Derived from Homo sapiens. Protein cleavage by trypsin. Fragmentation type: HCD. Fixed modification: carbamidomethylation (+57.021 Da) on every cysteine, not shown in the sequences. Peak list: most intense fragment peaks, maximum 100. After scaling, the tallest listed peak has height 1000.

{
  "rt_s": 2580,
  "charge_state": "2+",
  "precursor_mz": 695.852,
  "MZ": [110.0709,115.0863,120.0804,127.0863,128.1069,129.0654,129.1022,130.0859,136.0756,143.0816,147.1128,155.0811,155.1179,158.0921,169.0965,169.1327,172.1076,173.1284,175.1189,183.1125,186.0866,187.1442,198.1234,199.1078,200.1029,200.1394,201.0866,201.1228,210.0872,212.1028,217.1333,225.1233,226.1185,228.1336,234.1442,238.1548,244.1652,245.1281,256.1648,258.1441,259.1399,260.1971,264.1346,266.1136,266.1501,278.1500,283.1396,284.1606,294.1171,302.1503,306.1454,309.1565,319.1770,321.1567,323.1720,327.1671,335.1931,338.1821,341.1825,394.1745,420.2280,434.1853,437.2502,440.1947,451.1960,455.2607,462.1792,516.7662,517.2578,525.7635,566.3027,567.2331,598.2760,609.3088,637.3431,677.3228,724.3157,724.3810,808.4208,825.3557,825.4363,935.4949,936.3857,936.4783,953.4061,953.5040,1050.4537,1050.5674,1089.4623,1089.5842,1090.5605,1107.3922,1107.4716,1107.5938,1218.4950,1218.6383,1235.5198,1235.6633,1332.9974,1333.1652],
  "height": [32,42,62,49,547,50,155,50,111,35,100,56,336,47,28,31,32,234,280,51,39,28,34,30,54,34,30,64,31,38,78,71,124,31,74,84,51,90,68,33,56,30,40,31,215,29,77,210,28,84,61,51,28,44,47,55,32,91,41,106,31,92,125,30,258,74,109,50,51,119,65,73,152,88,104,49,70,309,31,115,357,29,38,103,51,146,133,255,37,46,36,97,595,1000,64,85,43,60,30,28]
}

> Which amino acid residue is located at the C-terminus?
Arginine [R].

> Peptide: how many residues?
12 residues in total.

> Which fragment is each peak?
175.1189 y1 +R | 338.1821 y2 +Y | 437.2502 y3 +V | 525.7635 y9^2 | 284.1606 b2 +(ac)-LQ | 341.1825 b3 +G | 158.0921 y1-NH3 | 321.1567 y2-NH3 | 266.1501 b2-H2O | 323.1720 b3-H2O | 420.2280 b4-H2O | 128.1069 a1 | 256.1648 a2 | 283.1396 internal-QGP | 309.1565 internal-PQT-H2O | 327.1671 internal-PQT | 136.0756 imm Y

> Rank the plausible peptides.
(ac)-LQGPQTSAEVYR [99%]

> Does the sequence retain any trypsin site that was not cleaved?
None present.

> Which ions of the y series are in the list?
y1, y2, y3 and y9.

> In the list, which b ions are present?
b2 and b3.

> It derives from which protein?
Glycerol-3-phosphate dehydrogenase 1-like protein (GPD1L, Q8N335), residues 299 to 310.